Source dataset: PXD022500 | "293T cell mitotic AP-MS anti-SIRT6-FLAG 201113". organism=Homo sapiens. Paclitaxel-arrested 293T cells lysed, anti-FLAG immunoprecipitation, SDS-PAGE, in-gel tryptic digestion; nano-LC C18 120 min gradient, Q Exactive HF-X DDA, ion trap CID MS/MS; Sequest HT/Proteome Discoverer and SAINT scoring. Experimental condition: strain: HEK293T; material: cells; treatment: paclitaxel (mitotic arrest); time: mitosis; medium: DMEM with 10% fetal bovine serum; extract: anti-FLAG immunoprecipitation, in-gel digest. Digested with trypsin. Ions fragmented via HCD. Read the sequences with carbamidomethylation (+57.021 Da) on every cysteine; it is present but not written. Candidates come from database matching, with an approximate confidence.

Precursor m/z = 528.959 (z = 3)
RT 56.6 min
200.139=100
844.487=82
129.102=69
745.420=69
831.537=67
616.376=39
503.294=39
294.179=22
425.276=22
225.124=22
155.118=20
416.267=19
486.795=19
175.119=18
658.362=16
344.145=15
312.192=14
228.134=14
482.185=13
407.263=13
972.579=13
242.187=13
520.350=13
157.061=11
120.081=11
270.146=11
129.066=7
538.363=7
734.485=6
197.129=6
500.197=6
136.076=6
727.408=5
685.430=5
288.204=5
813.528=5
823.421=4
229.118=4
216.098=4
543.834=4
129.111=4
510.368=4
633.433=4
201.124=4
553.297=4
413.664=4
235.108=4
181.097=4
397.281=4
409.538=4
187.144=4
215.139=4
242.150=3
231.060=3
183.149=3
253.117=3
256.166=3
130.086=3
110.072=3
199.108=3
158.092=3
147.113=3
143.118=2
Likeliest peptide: [Formyl]-QLDDLKVELSQLR (moderate)
What each peak is: a1+ at 129.066, b1+ at 157.061, y1-NH3+ at 158.092, y1+ at 175.119, int. LS at 201.124, int. SQ at 216.098, int. LD at 229.118, int. DD at 231.060, a2+ at 242.150, int. LK at 242.187, b2-NH3+ at 253.117, b2+ at 270.146, y2+ at 288.204, int. LDD at 344.145, y3+ at 416.267, b4-H2O+ at 482.185, y8++ at 486.795, b4+ at 500.197, y4+ at 503.294, y5+ at 616.376, y11++ at 658.362, y6-H2O+ at 727.408, y6+ at 745.420, b7-NH3+ at 823.421, y7+ at 844.487, y8+ at 972.579